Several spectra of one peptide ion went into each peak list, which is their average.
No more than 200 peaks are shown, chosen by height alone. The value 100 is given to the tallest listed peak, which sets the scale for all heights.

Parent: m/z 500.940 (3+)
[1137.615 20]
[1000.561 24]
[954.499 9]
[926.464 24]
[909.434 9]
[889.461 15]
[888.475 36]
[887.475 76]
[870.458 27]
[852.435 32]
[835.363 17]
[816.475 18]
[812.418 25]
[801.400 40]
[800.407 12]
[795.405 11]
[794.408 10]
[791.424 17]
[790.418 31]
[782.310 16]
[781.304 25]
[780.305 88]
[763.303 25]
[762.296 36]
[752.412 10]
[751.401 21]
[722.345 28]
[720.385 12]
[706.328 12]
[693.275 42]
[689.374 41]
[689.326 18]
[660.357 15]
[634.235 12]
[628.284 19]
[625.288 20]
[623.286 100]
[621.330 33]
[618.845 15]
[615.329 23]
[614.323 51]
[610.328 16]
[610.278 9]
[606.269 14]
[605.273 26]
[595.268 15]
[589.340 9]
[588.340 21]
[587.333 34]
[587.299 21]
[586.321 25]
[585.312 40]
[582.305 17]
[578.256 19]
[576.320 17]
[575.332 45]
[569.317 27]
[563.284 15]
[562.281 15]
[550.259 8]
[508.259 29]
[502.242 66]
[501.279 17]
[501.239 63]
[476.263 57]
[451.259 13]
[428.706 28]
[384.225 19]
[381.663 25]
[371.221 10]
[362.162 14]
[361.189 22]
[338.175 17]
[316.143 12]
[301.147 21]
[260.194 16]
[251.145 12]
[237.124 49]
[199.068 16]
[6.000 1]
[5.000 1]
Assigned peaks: 237.124 = a2, 260.194 = y2, 301.147 = internal NVS, 316.143 = internal VSE, 338.175 = internal TVH, 371.221 = y3-H2O, 451.259 = internal TVHL, 476.263 = y4, 569.317 = y10++, 575.332 = y5, 586.321 = a5, 610.328 = y11-NH3++, 614.323 = b5, 615.329 = b5 M+1, 618.845 = y11++, 628.284 = internal PTNVSE, 660.357 = y12-H2O++, 689.374 = y6, 790.418 = y7, 791.424 = y7 M+1, 794.408 = b7-H2O, 812.418 = b7, 870.458 = y8-NH3, 887.475 = y8, 888.475 = y8 M+1, 909.434 = b8-NH3, 926.464 = b8, 1000.561 = y9, 1137.615 = y10
Hits: {"YTVHLPTNVSEIK": 0.99}
Calculated monoisotopic mass: 1499.7984 Da
Matched intensity: 38%
Backbone bonds with an ion: 9 of 12

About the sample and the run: The sample under study is from Zea mays. Ions fragmented via CID.